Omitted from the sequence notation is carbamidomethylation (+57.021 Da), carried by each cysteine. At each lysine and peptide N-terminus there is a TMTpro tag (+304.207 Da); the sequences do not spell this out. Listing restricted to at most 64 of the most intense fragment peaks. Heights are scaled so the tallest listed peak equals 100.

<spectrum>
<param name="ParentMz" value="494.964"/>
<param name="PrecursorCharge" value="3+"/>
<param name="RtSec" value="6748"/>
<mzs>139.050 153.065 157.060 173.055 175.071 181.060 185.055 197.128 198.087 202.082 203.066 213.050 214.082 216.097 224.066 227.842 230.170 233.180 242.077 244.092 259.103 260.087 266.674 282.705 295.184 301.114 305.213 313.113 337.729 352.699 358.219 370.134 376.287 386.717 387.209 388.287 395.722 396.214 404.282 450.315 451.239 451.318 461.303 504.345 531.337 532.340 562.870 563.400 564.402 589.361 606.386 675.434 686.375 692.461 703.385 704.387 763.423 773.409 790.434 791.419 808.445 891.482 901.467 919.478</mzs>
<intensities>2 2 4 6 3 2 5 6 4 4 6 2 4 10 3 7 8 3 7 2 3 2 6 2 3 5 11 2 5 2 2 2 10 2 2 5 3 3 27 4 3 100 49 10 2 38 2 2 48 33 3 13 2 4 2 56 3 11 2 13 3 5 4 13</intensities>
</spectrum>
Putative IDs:
  VGAGDSQLK (prob. 0.99)
Matched intensity: 82%
Bonds covered: 8 of 8
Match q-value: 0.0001
Protein's organism: Homo sapiens
Peak identities: 451.318: y1, 704.387: b5, 461.303: b2, 564.402: y2, 532.340: b3, 589.361: b4, 404.282: b1, 675.434: y3-NH3, 919.478: b7, 791.419: b6, 305.213: tag ion, 773.409: b6-H2O, 216.097: internal SQ, 376.287: a1, 504.345: a3, 242.077: internal GDS-H2O, 173.055: internal GD, 203.066: internal DS, 185.055: internal DS-H2O, 891.482: a7, 301.114: internal GAGD, 901.467: b7-H2O, 198.087: internal SQ-H2O, 692.461: y3, 175.071: internal DS-CO, 763.423: a6, 244.092: internal AGD, 282.705: y2(2+), 260.087: internal GDS, 686.375: b5-H2O

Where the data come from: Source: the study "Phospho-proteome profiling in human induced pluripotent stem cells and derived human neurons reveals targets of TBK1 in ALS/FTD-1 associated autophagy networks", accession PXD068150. Source species: Homo sapiens. Cell pellets lysed in guanidine HCl, reduced, alkylated, LysC/trypsin digested, TMTpro 18-plex labelled and pooled; TiO2 phosphopeptide enrichment with flow-through kept; high-pH reversed-phase fractionation; Orbitrap LC-MS/MS with HCD MS2. The sample: method: TMTpro 18-plex, Orbitrap HCD MS2. The peptides come from proteins digested with trypsin. Fragmentation used: HCD.